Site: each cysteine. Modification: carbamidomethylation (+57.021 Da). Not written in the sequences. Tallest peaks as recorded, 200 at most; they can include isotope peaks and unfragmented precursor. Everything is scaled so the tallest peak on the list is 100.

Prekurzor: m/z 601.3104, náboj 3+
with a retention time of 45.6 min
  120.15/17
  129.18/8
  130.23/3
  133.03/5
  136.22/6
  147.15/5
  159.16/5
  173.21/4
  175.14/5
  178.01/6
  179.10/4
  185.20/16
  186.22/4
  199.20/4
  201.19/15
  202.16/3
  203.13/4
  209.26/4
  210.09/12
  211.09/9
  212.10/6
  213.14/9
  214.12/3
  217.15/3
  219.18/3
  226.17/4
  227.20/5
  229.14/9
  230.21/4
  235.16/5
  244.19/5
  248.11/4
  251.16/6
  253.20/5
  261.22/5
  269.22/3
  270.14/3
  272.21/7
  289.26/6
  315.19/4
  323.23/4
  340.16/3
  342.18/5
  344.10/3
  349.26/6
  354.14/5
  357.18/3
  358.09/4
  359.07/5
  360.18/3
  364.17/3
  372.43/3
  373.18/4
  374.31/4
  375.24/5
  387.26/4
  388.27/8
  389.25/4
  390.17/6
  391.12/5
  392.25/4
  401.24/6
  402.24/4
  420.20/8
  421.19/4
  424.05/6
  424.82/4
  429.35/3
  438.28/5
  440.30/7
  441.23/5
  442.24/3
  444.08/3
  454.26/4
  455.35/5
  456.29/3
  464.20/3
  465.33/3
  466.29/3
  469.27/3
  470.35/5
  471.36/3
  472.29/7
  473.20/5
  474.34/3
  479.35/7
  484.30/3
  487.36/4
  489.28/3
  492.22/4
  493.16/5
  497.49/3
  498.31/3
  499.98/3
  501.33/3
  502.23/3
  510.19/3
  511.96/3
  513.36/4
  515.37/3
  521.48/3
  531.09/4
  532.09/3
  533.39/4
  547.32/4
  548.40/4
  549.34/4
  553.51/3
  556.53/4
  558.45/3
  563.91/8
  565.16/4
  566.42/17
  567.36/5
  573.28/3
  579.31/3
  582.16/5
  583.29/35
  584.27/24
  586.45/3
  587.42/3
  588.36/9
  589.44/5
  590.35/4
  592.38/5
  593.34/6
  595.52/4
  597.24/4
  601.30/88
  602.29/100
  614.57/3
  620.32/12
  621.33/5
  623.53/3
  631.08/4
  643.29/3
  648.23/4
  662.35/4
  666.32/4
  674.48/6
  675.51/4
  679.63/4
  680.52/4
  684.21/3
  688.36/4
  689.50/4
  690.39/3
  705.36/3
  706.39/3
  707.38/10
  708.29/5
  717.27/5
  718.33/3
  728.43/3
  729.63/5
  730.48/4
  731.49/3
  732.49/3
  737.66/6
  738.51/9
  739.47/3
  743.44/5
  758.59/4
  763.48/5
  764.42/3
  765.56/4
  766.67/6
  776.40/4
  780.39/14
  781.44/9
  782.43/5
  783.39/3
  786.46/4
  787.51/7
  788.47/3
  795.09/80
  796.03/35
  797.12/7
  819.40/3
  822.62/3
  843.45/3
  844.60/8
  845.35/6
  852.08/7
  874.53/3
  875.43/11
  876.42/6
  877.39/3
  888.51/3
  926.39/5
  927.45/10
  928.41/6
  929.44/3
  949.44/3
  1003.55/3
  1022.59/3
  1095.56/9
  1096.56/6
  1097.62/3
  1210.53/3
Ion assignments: 147.15: y1, 248.11: y2, 349.26: y3, 420.20: y4, 533.39: y5, 620.32: y6, 780.39: y7, 927.45: y8, 1095.56: y10, 1210.53: y11, 787.51: y14^2, 852.08: y15^2, 229.14: b2, 342.18: b3, 592.38: b5, 707.38: b6, 875.43: b8, 1022.59: b9, 129.18: y1-18, 201.19: a2, 120.15: Imm-F, 621.33: y6 isotope, 708.29: b6 isotope, 781.44: y7 isotope, 876.42: b8 isotope, 928.41: y8 isotope, 1096.56: y10 isotope
Sequence: VELLHN(+0.98)PAFCSLATTK
ID confidence: 95%
Modified residues: deamidation on N6; Chemical formula: C80H128N20O25S; Monoisotopic mass: 1800.9080 Da; Precursor error: +0.7 ppm; Share of listed intensity explained: 16%; Bonds covered: 13 of 15; From protein: Complement C3 (C3, P01024)

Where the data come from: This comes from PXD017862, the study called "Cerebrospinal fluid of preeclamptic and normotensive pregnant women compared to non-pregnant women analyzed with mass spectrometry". The material is from Homo sapiens. Sample details: material: cerebrospinal fluid. Proteins were subjected to digestion with trypsin. MS/MS on Orbitrap Fusion Lumos, fragmentation by HCD. Expect fragment mass errors of up to 0.5 m/z.